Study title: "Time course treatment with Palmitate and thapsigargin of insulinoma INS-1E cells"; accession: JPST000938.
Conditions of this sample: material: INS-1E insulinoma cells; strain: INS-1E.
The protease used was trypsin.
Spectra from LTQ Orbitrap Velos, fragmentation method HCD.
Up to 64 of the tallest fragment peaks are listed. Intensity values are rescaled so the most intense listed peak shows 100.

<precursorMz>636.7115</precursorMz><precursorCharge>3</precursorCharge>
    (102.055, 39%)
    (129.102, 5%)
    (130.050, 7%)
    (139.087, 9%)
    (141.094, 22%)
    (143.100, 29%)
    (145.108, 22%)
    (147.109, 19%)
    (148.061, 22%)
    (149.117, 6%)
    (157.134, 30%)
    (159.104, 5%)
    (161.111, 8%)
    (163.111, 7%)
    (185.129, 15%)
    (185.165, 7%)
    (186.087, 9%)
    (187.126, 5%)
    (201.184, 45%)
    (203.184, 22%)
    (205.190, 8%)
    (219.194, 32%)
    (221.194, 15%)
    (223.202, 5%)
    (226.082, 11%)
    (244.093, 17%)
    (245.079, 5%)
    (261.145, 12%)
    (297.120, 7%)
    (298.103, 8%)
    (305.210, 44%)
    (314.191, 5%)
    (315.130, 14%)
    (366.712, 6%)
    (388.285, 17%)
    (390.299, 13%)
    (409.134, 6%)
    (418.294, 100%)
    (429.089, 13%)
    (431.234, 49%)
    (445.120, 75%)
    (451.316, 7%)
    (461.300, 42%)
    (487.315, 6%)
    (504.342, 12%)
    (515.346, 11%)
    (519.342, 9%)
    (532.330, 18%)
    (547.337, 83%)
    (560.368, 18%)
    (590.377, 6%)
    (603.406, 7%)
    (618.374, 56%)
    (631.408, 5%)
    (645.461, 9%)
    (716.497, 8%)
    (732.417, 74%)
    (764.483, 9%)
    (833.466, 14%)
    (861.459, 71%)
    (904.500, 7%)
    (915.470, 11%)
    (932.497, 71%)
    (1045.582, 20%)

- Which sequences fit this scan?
  [+304.2054]-IEANEALVK[+304.2054]ALE (near certain)

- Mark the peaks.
  immonium E at 102.055, y1-H2O+ at 130.050, y1+ at 148.061, internal-AL-CO at 157.134, internal-AL at 185.129, internal-AN at 186.087, internal-NE-H2O at 226.082, internal-NE at 244.093, y2+ at 261.145, internal-EAN-H2O at 297.120, cleaved tag at 305.210, internal-EAN at 315.130, a1+ at 390.299, b1+ at 418.294, internal-K[+304.2054]A at 504.342, a2+ at 519.342, b2+ at 547.337, a3+ at 590.377, internal-VK[+304.2054]A at 603.406, b3+ at 618.374, internal-LVK[+304.2054] at 645.461, internal-ALVK[+304.2054] at 716.497, b4+ at 732.417, y4+ at 764.483, a5+ at 833.466, b5+ at 861.459, a6+ at 904.500, b6-NH3+ at 915.470, b6+ at 932.497, b7+ at 1045.582

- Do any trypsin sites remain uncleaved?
  Missed sites: 1, after K9.

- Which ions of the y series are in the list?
  y1, y2 and y4.

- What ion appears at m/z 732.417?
  The ion b4+ gives the peak at m/z 732.417; it corresponds to the first 4 residues (IEAN), charge 1+.